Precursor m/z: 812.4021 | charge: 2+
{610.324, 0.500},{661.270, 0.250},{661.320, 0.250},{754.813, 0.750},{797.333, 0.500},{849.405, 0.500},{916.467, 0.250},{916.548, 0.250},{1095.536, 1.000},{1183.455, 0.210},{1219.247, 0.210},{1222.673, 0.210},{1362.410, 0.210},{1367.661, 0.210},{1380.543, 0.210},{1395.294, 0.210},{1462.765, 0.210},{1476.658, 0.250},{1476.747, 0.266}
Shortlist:
1. GSSPTVVFSTDENKR	60%
2. other	40%
Peak identities: 610.324 -> b7-H2O; 661.320 -> y5; 849.405 -> y7; 1095.536 -> y9

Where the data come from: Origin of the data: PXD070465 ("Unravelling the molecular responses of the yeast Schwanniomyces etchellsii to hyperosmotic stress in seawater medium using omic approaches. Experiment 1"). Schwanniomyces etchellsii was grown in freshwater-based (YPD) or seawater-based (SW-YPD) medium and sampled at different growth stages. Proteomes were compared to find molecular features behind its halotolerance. The sample: organism: Schwanniomyces etchellsii; strain: CECT 11406; material: yeast cells. Protein cleavage by trypsin. Which instrument? TripleTOF 6600+.